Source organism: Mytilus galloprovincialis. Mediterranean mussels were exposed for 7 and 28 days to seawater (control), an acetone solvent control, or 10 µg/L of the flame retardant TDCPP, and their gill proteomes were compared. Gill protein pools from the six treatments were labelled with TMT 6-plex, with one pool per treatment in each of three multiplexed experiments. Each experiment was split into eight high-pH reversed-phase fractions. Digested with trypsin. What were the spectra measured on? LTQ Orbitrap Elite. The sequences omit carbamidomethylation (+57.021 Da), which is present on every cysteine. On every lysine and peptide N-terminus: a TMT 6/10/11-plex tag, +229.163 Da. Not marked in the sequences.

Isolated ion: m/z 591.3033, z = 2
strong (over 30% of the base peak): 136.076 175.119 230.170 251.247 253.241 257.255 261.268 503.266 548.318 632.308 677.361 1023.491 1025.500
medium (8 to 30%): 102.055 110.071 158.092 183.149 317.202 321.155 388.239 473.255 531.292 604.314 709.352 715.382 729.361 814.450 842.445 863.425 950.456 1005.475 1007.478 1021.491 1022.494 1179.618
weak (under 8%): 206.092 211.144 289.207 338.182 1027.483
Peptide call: QDLEYER (prob. 90%)
Mods: only the fixed ones; Elemental formula: C48[13C]4H81N12[15N]O18; Intensity explained: 17%; Bond coverage: 3 of 6; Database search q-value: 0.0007; Precursor neutral mass: 1180.592 Da
Matched peaks: 175.119 -> y1; 136.076 -> immonium Y; 230.170 -> intact tag; 715.382 -> b4; 158.092 -> y1-NH3; 473.255 -> b2; 709.352 -> y5; 1007.478 -> b6; 102.055 -> immonium E
Further peaks fit a co-eluting peptide: SADEPIYR (2+), giving 338.182 -> y2; 388.239 -> b2; 503.266 -> b3; 548.318 -> y4; 632.308 -> b4; 677.361 -> y5; 729.361 -> b5; 842.445 -> b6; 863.425 -> y7